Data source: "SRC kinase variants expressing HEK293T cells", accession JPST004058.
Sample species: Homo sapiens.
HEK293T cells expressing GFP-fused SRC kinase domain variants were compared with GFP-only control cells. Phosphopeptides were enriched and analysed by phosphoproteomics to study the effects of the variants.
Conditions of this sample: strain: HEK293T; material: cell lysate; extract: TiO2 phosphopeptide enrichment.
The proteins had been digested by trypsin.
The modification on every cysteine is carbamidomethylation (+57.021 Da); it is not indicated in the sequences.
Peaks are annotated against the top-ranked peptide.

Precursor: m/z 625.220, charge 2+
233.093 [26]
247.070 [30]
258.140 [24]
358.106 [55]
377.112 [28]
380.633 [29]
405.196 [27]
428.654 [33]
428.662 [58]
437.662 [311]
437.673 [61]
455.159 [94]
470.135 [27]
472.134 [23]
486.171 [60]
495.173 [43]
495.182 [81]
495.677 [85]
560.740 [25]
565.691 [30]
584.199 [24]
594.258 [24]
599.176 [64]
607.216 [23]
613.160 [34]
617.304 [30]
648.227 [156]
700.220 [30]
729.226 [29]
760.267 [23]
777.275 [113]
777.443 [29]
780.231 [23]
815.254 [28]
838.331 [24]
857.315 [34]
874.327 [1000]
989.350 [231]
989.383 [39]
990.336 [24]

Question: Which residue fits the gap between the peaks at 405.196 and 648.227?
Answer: The step is 243.031; tyrosine (Y) with phosphorylation has residue mass 243.030 and matches it.

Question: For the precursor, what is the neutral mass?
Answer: The expression (m/z − 1.00728) × 2 evaluates to 1248.425 Da.

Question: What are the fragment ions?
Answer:
405.196,y3
648.227,y4
777.275,y5
874.327,y6
437.662,y6^2+
989.350,y7
495.182,y7^2+
258.140,y2-18
380.633,y5-17^2+
428.662,y6-18^2+
486.171,y7-18^2+
358.106,b3-18
455.159,b4-18
584.199,b5-18
233.093,a2
470.135,internal PEY[+79.9663]
599.176,internal PEY[+79.9663]E

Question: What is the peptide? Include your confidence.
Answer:
#1 EMDPEY[+79.9663]EEK	0.99